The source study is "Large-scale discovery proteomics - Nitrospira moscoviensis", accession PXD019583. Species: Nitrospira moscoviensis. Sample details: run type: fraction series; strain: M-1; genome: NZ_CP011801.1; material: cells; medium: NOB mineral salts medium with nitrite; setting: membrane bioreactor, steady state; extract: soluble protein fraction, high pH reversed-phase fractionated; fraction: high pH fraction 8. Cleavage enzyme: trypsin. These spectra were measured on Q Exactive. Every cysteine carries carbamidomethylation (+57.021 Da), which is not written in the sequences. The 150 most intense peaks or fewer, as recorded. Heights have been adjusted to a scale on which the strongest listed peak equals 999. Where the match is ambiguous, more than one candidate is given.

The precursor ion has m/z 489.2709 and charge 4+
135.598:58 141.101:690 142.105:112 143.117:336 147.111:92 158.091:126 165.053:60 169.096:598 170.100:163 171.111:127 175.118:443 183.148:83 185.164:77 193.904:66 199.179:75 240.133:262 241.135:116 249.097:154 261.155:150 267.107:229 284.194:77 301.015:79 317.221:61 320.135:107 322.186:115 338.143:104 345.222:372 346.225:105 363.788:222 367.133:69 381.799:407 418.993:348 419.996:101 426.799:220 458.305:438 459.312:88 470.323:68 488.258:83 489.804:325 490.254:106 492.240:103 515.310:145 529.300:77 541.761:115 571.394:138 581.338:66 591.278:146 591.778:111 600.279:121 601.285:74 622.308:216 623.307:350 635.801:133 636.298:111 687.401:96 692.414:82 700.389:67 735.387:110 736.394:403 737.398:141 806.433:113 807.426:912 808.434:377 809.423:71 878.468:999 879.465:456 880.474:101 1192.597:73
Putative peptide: EHAFQDRPFAALLLGLR
Certainty: 0.99
Modifications: none
Elemental formula: C90H140N26O23
Share of listed intensity explained: 22%
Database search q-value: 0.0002
Species: Nitrospira moscoviensis
Order not fixed by the main ion series: E1-H2, F4-A10, G15-L16
Fragment assignments: 158.09 [y1-17]; 175.12 [y1]; 249.10 [b2-18]; 267.11 [b2]; 284.19 [internal-LLG]; 320.14 [b3-18]; 338.14 [b3]; 345.22 [y3]; 346.23 [y3 M+1]; 458.31 [y4]; 459.31 [y4 M+1]; 571.39 [y5]; 591.28 [b10-18(2+)]; 591.78 [b10-18(2+) M+1]; 600.28 [b10(2+)]; 635.80 [b11(2+)]; 636.30 [b11(2+) M+1]